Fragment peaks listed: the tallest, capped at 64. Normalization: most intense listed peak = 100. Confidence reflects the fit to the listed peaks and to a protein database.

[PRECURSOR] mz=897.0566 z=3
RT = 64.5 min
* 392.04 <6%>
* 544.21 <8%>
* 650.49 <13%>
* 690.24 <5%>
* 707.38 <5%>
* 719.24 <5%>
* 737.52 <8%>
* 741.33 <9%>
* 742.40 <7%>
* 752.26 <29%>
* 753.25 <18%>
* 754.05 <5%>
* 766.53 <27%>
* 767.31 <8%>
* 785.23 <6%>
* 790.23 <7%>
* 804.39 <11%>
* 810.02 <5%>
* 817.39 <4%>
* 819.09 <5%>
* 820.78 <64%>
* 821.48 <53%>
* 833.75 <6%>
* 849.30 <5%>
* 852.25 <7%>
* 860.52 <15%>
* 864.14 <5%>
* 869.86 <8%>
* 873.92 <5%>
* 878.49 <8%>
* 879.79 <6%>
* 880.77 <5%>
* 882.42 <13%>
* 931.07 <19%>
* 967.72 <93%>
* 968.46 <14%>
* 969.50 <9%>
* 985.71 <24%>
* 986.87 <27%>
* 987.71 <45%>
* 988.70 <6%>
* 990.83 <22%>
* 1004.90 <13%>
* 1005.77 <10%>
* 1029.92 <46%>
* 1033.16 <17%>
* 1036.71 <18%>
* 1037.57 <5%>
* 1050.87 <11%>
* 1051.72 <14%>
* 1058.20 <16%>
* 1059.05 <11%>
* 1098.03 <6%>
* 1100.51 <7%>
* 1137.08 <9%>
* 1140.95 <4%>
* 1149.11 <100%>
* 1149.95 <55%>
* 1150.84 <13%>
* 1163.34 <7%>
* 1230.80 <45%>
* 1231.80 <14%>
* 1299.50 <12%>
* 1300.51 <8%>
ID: VEYPVMYSTDPEN(deam)GHMFNC(cam)IQR at M+1 (90%)
Modified residues: deamidation on N13 and carbamidomethylation on C19 | Chemical formula: C116H170N30O38S3 | Calculated monoisotopic mass: 2687.1454 Da | Measured neutral mass: 2688.148 Da (M+1 peak) | Order not fixed by the main ion series: V1-E2, P11-H15, M16-F17, N18-C19, I20-R22
Matched peaks: 1149.11 y19++ | 820.78 y20+++ | 1230.80 y20++ | 752.26 y12++ | 766.53 y19+++ | 985.71 y16++ | 990.83 b17-H2O++ | 860.52 y14++ | 968.46 y7 | 882.42 b7 | 1050.87 y17++ | 1137.08 b19++ | 1100.51 y18++ | 392.04 b3 | 690.24 y5 | 719.24 b6 | 810.02 y13++

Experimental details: Digested with trypsin. These are CID spectra. Fragment m/z values are accurate only to about 0.5.